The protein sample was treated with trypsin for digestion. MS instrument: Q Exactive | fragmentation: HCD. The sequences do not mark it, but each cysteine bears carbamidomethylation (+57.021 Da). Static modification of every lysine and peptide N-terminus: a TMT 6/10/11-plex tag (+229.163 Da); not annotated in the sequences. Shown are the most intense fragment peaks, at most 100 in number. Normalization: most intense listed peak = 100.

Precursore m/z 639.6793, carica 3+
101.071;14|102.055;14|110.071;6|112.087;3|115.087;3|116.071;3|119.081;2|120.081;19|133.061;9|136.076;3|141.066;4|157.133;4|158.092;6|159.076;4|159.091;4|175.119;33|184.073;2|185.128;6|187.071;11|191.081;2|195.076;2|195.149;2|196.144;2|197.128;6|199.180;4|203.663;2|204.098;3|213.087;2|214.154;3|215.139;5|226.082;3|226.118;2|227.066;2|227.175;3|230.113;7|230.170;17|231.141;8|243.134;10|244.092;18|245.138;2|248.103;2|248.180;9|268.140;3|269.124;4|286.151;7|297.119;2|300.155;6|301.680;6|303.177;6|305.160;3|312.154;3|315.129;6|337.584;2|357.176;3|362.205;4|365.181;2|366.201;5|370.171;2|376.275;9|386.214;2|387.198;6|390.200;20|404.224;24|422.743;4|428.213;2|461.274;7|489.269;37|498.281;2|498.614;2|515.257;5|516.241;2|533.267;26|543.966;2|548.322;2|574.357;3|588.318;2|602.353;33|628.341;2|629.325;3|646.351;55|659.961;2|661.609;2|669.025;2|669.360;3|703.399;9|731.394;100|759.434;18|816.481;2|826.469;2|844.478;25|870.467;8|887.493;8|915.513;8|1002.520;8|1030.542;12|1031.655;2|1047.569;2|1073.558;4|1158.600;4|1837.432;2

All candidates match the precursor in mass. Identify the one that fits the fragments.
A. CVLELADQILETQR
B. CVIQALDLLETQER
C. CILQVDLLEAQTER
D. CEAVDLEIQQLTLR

Candidate A. Number of matched b and y ions: 17 for A, 5 for B, 3 for C and 2 for D.

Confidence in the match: 99%
Labelled peaks: y1 = 175.119; y2 = 303.177; y3 = 404.224; y4 = 533.267; y5 = 646.351; y6 = 759.434; y7 = 887.493; y8 = 1002.520; y9 = 1073.558; b1 = 390.200; b2 = 489.269; b3 = 602.353; b4 = 731.394; b5 = 844.478; b6 = 915.513; b7 = 1030.542; b8 = 1158.600; y1-17 = 158.092; y2-17 = 286.151; y3-18 = 386.214; y3-17 = 387.198; y4-18 = 515.257; y4-17 = 516.241; y5-18 = 628.341; y5-17 = 629.325; y7-17 = 870.467; b5-18 = 826.469; a1 = 362.205; a2 = 461.274; a3 = 574.357; a4 = 703.399; a5 = 816.481; int. LA-28 = 157.133; int. AD-28 = 159.076; int. LA = 185.128; int. AD = 187.071; int. IL-28 = 199.180; int. LE-28 = 215.139; int. IL = 227.175; int. TQ = 230.113; int. LE = 243.134; int. DQ = 244.092; int. LAD = 300.155; int. ADQ = 315.129; int. DQI = 357.176; int. LADQ = 428.213; imm(Q) = 101.071; imm(E) = 102.055; imm(R-17) = 112.087; intact tag = 230.170